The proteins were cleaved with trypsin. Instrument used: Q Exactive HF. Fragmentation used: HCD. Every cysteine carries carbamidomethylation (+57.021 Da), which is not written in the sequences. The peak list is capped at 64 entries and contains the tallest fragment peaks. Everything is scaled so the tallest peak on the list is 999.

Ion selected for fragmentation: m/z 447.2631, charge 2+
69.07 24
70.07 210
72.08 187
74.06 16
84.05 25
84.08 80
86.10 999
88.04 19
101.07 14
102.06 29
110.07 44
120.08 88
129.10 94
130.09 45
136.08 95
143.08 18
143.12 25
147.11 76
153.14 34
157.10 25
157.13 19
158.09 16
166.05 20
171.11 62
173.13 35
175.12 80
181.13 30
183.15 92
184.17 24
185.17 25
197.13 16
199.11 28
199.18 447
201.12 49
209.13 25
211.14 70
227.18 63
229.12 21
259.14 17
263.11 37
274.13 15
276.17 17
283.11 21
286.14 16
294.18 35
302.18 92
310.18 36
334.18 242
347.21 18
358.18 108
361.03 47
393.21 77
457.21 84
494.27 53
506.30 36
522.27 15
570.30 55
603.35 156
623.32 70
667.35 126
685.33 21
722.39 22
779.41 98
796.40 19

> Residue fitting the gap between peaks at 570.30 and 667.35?
The two peaks differ by 97.05; this matches proline (P), residue mass 97.05.

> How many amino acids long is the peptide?
A total of 7 residues.

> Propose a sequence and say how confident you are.
LIPIM(ox)YK, 0.98

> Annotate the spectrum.
m/z 70.07: P immonium
m/z 84.08: K-NH3 immonium
m/z 86.10: L/I immonium
m/z 129.10: y1-H2O
m/z 130.09: y1-NH3
m/z 136.08: Y immonium
m/z 147.11: y1
m/z 183.15: internal IP-CO
m/z 199.18: a2
m/z 211.14: internal IP
m/z 227.18: b2
m/z 302.18: y5-CH4SO²⁺
m/z 310.18: y2
m/z 334.18: y5²⁺
m/z 358.18: internal PIM(ox)
m/z 393.21: y3-CH4SO
m/z 457.21: y3
m/z 506.30: y4-CH4SO
m/z 570.30: y4
m/z 603.35: y5-CH4SO
m/z 667.35: y5

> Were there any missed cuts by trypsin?
None were missed.

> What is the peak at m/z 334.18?
The signal at m/z 334.18 corresponds to y5²⁺, namely the last 5 residues (PIMYK), charge 2+.

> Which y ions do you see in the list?
y1, y2, y3, y4 and y5.

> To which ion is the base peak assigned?
That's L/I immonium at m/z 86.10, in other words the immonium ion of leucine or isoleucine.